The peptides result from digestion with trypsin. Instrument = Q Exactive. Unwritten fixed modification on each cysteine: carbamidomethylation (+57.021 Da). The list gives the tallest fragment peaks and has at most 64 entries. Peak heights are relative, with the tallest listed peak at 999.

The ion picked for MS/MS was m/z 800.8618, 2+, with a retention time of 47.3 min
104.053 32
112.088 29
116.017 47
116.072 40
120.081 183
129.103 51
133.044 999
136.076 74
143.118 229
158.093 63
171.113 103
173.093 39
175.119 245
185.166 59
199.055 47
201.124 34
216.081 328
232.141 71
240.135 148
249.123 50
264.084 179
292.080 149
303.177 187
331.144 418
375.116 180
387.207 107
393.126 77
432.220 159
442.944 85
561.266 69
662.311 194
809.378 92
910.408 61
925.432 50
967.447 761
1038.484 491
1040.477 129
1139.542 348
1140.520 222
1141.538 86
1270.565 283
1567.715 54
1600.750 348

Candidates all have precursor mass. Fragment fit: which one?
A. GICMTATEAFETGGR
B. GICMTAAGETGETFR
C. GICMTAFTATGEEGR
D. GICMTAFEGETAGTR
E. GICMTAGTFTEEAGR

Choose E, GICMTAGTFTEEAGR.

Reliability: 99%
Ion assignments:
ion	m/z
y1	175.12
y2	232.14
y3	303.18
y4	432.22
y5	561.27
y6	662.31
y7	809.38
y9	967.45
y10	1038.48
y11	1139.54
y12	1270.57
b2	171.11
b3	331.14
y1-NH3	158.09
a2	143.12
internal TA	173.09
internal TF	249.12
internal CM-CO	264.08
internal CM	292.08
internal CMT-H2O	375.12
internal CMT	393.13
immonium M	104.05
immonium R-NH3	112.09
immonium F	120.08
immonium C(cam)	133.04